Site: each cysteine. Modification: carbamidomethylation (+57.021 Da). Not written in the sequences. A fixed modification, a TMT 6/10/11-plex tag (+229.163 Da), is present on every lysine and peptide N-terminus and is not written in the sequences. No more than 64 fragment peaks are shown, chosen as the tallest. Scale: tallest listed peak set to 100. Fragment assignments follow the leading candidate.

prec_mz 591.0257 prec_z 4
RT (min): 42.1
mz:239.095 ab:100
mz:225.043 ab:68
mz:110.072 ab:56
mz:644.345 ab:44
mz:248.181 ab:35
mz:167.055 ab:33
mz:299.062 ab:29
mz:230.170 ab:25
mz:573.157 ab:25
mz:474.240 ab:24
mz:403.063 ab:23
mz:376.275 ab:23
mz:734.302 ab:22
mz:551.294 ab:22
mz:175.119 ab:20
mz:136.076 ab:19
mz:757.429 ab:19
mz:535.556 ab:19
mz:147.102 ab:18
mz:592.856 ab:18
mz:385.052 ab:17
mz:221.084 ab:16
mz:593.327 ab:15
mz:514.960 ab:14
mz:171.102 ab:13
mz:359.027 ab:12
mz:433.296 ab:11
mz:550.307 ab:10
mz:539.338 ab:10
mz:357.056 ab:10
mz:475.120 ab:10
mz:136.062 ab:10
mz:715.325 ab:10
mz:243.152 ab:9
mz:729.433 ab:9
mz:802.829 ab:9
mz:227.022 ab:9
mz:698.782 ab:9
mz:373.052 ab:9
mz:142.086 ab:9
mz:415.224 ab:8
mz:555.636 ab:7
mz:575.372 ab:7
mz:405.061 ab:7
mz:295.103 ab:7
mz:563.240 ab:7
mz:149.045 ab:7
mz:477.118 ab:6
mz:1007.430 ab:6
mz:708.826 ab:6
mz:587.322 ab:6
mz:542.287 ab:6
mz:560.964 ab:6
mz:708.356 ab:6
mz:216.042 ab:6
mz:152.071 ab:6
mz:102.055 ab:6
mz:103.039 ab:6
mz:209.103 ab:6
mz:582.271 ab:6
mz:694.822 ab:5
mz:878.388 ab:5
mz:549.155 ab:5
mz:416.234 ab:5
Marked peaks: 376.275 y1, 433.296 y2, 593.327 y3, 708.356 y4, 698.782 y8++, 734.302 y9++, 802.829 y10++, 535.556 y10+++, 474.240 b2, 587.322 b3, 644.345 b4, 757.429 b5, 729.433 a5, 102.055 immonium E, 110.072 immonium H, 136.076 immonium Y, 216.042 immonium Y(ph), 230.170 cleaved tag
Rank 1: EDLGLHAY(+79.97)RCEDCGK
Confidence: very high
Modifications: phosphorylation on Y8; Elemental formula: C90[13C]8H156N25[15N]2O34PS2; Calculated monoisotopic mass: 2360.0696 Da; Mass error: +1.7 ppm; Bonds covered: 10 of 14; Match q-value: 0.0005; Protein: Protein sprouty homolog 2 (SPRY2, O43597); Residues whose order the peaks leave open: E1-D2, Y8-E11

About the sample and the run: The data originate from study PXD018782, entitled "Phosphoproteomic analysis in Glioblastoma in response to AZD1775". Species: Homo sapiens. Sample conditions: strain: patient-derived xenograft line GBM84; material: glioblastoma xenograft tumour tissue; health: glioblastoma; method: TMT10plex labelling. The enzyme used for digestion was trypsin. Tandem mass spectra were obtained by HCD.